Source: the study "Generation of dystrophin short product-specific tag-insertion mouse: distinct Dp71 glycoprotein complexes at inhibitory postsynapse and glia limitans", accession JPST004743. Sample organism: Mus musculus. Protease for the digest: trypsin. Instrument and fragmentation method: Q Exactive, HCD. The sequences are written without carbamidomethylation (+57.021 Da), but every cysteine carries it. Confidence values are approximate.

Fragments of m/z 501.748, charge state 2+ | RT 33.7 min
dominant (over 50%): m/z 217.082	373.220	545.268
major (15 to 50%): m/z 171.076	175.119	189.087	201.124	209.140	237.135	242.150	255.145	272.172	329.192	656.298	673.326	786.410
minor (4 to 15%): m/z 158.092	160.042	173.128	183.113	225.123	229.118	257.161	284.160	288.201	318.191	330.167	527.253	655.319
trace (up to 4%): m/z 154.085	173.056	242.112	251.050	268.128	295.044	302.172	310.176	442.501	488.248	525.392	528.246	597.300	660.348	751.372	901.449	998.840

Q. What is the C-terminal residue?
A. R, that is, arginine.

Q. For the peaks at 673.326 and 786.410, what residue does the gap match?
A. Observed difference: 113.084. Matching residue: leucine or isoleucine (L/I). Residue mass: 113.084.

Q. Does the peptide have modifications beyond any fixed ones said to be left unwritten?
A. No modifications to list.

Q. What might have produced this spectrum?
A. TDLQGDTPR (99%)

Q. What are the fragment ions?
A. 545.27 y5, 217.08 b2, 373.22 y3, 673.33 y6, 175.12 y1, 189.09 a2, 272.17 y2, 255.15 y2-NH3, 656.30 y6-NH3, 786.41 y7, 201.12 internal DL-CO, 242.15 internal LQ, 330.17 b3, 158.09 y1-NH3, 527.25 y5-H2O, 229.12 internal DL, 655.32 y6-H2O, 488.25 y4, 528.25 y5-NH3, 302.17 a3, 173.06 internal GD

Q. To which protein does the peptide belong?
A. Diacylglycerol kinase zeta (Dgkz, Q80UP3), residues 888 to 896.

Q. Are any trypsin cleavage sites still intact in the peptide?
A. Zero missed sites.